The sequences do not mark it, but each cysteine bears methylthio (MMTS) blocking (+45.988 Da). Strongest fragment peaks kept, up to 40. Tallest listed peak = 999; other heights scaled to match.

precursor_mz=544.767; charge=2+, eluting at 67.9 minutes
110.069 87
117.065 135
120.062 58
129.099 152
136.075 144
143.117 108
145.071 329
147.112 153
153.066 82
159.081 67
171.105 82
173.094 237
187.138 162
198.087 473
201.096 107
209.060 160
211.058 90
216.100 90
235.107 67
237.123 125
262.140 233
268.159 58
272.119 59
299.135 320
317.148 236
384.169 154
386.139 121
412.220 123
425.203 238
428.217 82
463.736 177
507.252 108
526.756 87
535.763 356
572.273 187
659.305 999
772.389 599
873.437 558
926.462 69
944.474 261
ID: GSATISFYDK (very high, 99%)
Mods: none | Calculated monoisotopic mass: 1087.5186 Da | Bonds covered: 8 of 9 | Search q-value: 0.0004 | Organism: Heligmosomoides polygyrus | Precursor neutral mass: 1087.519 Da
Peak annotations: [(659.305, "y5"), (772.389, "y6"), (873.437, "y7"), (198.087, "b3-H2O"), (535.763, "precursor-H2O^2"), (299.135, "b4-H2O"), (944.474, "y8"), (425.203, "y3"), (173.094, "internal AT"), (317.148, "b4"), (262.140, "y2"), (572.273, "y4"), (463.736, "y8-H2O^2"), (147.112, "y1"), (136.075, "imm. Y"), (117.065, "a2"), (412.220, "b5-H2O"), (507.252, "y9-H2O^2"), (216.100, "b3"), (428.217, "y7-H2O^2"), (926.462, "y8-H2O"), (235.107, "internal SF")]

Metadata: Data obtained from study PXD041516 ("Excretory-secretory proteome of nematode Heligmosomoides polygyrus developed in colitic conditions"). The sample was prepared from Heligmosomoides polygyrus bakeri. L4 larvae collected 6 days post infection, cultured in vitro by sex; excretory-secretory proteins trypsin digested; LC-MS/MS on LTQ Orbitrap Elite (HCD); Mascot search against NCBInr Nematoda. Recorded for this sample: material: excretory-secretory products; time: L4 stage (6 days post infection). The proteins had been digested by trypsin. Mass spectrometer: LTQ Orbitrap Elite.